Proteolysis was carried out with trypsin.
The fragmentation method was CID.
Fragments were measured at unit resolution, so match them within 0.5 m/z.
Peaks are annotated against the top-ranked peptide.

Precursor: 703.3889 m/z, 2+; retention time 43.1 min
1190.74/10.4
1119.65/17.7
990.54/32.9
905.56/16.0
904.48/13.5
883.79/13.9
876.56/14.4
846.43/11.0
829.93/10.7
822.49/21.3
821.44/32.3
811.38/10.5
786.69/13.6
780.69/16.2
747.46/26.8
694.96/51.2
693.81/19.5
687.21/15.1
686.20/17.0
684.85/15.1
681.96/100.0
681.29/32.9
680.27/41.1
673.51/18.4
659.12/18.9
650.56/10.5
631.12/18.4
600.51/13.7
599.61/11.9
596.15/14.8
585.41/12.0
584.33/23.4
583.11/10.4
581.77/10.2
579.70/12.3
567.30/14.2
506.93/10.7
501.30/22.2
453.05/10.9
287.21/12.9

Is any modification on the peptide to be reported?
Yes, the peptide bears a heavy SILAC label on K11 and a heavy SILAC label on K12.

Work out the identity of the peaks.
287.21 [y(2) or b(3)], 501.30 [y(4)], 596.15 [y(10)^2+], 600.51 [y(5)], 659.12 [b(6)], 747.46 [y(6)], 876.56 [y(7)], 905.56 [b(8)], 990.54 [y(8)], 1119.65 [y(9) or b(10)], 1190.74 [y(10)]

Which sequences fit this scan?
  TNAENEFVTIK[+6.0201]K[+6.0201]: 99%